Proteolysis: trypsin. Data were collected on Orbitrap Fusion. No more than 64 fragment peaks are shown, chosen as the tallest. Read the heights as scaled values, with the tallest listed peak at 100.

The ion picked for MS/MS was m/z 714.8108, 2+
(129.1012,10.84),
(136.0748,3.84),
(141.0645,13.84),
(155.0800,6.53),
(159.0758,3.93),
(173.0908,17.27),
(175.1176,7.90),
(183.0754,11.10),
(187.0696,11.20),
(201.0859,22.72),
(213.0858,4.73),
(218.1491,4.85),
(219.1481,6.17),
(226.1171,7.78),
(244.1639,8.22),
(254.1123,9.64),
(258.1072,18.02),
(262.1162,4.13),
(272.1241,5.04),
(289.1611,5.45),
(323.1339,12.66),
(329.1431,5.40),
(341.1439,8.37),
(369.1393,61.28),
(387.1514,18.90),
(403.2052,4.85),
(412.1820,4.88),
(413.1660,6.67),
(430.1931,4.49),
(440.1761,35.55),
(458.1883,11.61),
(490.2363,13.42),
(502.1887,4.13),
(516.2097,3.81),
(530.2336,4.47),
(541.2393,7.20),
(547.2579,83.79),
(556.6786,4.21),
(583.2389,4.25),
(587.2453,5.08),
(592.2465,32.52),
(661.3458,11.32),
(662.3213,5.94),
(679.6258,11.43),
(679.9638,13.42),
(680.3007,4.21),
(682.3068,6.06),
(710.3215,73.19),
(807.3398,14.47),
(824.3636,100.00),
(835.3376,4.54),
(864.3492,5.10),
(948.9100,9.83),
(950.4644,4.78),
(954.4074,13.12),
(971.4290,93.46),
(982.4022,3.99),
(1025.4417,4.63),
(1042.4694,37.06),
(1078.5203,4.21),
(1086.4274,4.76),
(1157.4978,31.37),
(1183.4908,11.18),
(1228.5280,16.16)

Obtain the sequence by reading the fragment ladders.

The precursor has m/z 714.8108 and charge 2+, which gives a neutral mass of 1427.607 Da.

The y series goes from the C-terminus, and its starting value is water plus a proton (19.018):
y1 175.1176: +156.0998 = R
y2 289.1611: +114.0435 = N
y3 403.2052: +114.0441 = N
y4 490.2363: +87.0311 = S
y5 547.2579: +57.0216 = G
y6 710.3215: +163.0636 = Y
y7 824.3636: +114.0421 = N
y8 971.4290: +147.0654 = F
y9 1042.4694: +71.0404 = A
y10 1157.4978: +115.0284 = D
y11 1228.5280: +71.0302 = A
The whole peptide (MH+) lies 200.09 above the last y ion, matching a gap that could be A + E

Reading the b ions from the N-terminus, with a proton (1.007) as the start:
b2 201.0859: +200.0786 = a gap that could be A + E, or C + P
b3 272.1241: +71.0382 = A
b4 387.1514: +115.0273 = D
b5 458.1883: +71.0369 = A

So far the sequence reads [200.0786]ADAFNYGSNNR, with masses in place of the unread parts.

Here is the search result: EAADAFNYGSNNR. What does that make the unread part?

200.0786: EA, 200.080 by calculation
Whole peptide: calculated 1427.607 Da, measured 1427.607.

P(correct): 0.99
Peak annotations:
- 824.36: y7
- 971.43: y8
- 547.26: y5
- 710.32: y6
- 369.14: b4-H2O
- 1042.47: y9
- 440.18: b5-H2O
- 1157.50: y10
- 201.09: b2
- 387.15: b4
- 258.11: int(AAD)
- 173.09: a2
- 1228.53: y11
- 807.34: y7-NH3
- 490.24: y4
- 954.41: y8-NH3
- 458.19: b5
- 187.07: int(AD)
- 183.08: b2-H2O
- 254.11: b3-H2O
- 175.12: y1
- 289.16: y2
- 329.14: int(AADA)
- 864.35: b8-H2O
- 587.25: b6-H2O
- 272.12: b3
- 403.21: y3
- 1025.44: y9-NH3
- 430.19: a5
- 530.23: y5-NH3
- 262.12: int(FN)
- 159.08: int(AD-CO)
- 136.07: immonium Y